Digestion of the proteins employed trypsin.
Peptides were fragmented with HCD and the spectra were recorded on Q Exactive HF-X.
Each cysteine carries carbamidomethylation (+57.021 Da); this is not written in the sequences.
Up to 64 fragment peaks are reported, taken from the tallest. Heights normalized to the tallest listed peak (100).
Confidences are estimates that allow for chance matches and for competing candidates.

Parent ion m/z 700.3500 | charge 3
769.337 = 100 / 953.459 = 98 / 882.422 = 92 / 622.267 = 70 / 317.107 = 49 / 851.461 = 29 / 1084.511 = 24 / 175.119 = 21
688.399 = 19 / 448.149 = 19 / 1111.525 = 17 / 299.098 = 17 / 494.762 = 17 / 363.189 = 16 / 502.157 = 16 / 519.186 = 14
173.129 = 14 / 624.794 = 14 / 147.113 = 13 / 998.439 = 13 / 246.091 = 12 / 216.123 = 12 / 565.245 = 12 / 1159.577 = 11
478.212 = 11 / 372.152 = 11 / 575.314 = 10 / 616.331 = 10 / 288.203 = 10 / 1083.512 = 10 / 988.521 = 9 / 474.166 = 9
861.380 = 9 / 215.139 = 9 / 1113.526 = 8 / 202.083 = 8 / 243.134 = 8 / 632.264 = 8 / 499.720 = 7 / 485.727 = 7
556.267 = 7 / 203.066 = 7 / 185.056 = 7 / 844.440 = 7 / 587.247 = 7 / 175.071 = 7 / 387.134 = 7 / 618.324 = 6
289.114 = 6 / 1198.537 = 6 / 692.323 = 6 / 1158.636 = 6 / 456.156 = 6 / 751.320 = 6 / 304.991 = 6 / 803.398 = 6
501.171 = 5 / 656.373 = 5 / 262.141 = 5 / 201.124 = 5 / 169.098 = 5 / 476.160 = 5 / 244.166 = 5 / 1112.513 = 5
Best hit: MDTIRDEHLHYISELAR
Conf.: probable
Other possibilities: none close
Modifications: none
Chemical formula: C90H143N27O29S
Order not shown by the fragments: M1-D2, T3-E7, S13-A16
Explained peaks:
769.337 = 100 = ? / 953.459 = 98 = ? / 882.422 = 92 = ? / 622.267 = 70 = ? / 317.107 = 49 = ? / 851.461 = 29 = y7 / 1084.511 = 24 = ? / 175.119 = 21 = y1
688.399 = 19 = y6 / 448.149 = 19 = ? / 1111.525 = 17 = b9 / 299.098 = 17 = ? / 494.762 = 17 = y8^2 / 363.189 = 16 = ? / 502.157 = 16 = ? / 519.186 = 14 = ?
173.129 = 14 = ? / 624.794 = 14 = b10^2 / 147.113 = 13 = ? / 998.439 = 13 = b8 / 246.091 = 12 = ? / 216.123 = 12 = ? / 565.245 = 12 = ? / 1159.577 = 11 = ?
478.212 = 11 = ? / 372.152 = 11 = ? / 575.314 = 10 = y5 / 616.331 = 10 = ? / 288.203 = 10 = ? / 1083.512 = 10 = ? / 988.521 = 9 = y8 / 474.166 = 9 = ?
861.380 = 9 = b7 / 215.139 = 9 = ? / 1113.526 = 8 = ? / 202.083 = 8 = ? / 243.134 = 8 = ? / 632.264 = 8 = ? / 499.720 = 7 = b8^2 / 485.727 = 7 = ?
556.267 = 7 = b9^2 / 203.066 = 7 = ? / 185.056 = 7 = ? / 844.440 = 7 = ? / 587.247 = 7 = ? / 175.071 = 7 = ? / 387.134 = 7 = ? / 618.324 = 6 = y15^3
289.114 = 6 = ? / 1198.537 = 6 = ? / 692.323 = 6 = ? / 1158.636 = 6 = ? / 456.156 = 6 = ? / 751.320 = 6 = ? / 304.991 = 6 = ? / 803.398 = 6 = ?
501.171 = 5 = ? / 656.373 = 5 = ? / 262.141 = 5 = ? / 201.124 = 5 = ? / 169.098 = 5 = ? / 476.160 = 5 = ? / 244.166 = 5 = ? / 1112.513 = 5 = ?